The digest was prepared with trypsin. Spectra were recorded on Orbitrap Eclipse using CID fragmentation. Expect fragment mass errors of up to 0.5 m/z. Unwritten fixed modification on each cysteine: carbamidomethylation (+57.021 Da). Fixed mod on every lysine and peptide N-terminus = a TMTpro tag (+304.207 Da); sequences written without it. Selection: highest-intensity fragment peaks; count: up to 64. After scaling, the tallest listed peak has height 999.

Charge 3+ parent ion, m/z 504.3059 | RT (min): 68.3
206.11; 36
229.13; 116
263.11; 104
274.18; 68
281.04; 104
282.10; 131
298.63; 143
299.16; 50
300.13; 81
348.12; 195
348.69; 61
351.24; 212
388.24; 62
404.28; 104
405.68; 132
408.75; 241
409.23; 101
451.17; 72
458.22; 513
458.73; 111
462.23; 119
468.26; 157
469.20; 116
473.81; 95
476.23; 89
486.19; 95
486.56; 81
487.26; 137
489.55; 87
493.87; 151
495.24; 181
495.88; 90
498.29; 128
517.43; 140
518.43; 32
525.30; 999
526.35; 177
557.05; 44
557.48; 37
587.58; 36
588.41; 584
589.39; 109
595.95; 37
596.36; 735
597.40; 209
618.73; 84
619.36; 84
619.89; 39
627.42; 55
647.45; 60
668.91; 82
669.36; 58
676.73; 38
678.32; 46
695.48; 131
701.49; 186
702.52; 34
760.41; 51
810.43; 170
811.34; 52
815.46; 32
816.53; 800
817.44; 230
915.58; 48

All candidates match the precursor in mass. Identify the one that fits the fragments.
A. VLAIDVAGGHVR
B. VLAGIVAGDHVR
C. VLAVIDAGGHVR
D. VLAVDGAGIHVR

A

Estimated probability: 99%
Explained peaks: 274.18 [y2] | 206.11 [y3++] | 468.26 [y4] | 525.30 [y5] | 263.11 [y5++] | 596.36 [y6] | 298.63 [y6++] | 695.48 [y7] | 348.12 [y7++] | 810.43 [y8] | 405.68 [y8++] | 462.23 [y9++] | 404.28 [b1] | 517.43 [b2] | 588.41 [b3] | 701.49 [b4] | 816.53 [b5] | 915.58 [b6] | 458.22 [b6++] | 493.87 [b7++] | 619.36 [b10++] | 668.91 [b11++] | 451.17 [y4-NH3] | 518.43 [b2 M+1] | 526.35 [y5 M+1] | 589.39 [b3 M+1] | 597.40 [y6 M+1] | 702.52 [b4 M+1] | 811.34 [y8 M+1] | 817.44 [b5 M+1]